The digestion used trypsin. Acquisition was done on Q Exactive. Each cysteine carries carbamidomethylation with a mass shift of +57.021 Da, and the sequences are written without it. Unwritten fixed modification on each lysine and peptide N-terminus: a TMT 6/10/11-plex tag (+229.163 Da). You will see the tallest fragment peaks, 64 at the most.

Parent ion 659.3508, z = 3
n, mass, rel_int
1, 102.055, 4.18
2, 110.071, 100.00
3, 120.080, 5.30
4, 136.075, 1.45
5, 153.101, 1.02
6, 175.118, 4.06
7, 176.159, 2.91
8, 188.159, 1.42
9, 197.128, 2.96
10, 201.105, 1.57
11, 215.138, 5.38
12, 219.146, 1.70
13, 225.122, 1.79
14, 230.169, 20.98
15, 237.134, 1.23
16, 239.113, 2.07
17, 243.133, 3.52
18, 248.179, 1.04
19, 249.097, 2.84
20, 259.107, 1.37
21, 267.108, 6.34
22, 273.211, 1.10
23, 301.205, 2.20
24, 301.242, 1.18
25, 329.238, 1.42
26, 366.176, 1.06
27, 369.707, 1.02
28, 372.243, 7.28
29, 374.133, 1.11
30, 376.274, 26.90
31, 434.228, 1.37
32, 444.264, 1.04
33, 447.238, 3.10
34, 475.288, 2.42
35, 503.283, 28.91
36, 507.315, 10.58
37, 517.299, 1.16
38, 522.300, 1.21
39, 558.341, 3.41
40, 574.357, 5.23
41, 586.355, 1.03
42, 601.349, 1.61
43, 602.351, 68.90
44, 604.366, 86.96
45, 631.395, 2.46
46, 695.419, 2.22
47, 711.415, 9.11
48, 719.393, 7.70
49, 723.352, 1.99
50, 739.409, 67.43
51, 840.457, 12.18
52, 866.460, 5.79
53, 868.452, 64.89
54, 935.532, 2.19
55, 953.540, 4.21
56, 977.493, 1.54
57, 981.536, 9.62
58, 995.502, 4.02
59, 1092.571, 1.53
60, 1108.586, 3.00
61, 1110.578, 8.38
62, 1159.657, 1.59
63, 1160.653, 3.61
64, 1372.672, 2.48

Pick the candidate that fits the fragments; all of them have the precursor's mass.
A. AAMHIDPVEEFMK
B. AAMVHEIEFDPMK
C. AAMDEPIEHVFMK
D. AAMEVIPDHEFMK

B. In terms of matched b and y ions, the counts are 7 for A, 16 for B, 5 for C and 5 for D.

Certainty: 99%
Fragment ions: y1 376.274, y2 507.315, y3 604.366, y4 719.393, y5 866.460, y6 995.502, y7 1108.586, b1 301.205, b2 372.243, b3 503.283, b4 602.351, b5 739.409, b6 868.452, b7 981.536, b8 1110.578, b10 1372.672, y3-H2O 586.355, y6-H2O 977.493, b8-H2O 1092.571, a1 273.211, a3 475.288, a4 574.357, a5 711.415, a6 840.457, a7 953.540, int. EI-CO 215.138, int. EI-H2O 225.122, int. VH 237.134, int. HE-CO 239.113, int. EI 243.133, int. HE-H2O 249.097, int. HE 267.108, int. VHE 366.176, E immonium 102.055, H immonium 110.071, F immonium 120.080, cleaved tag 230.169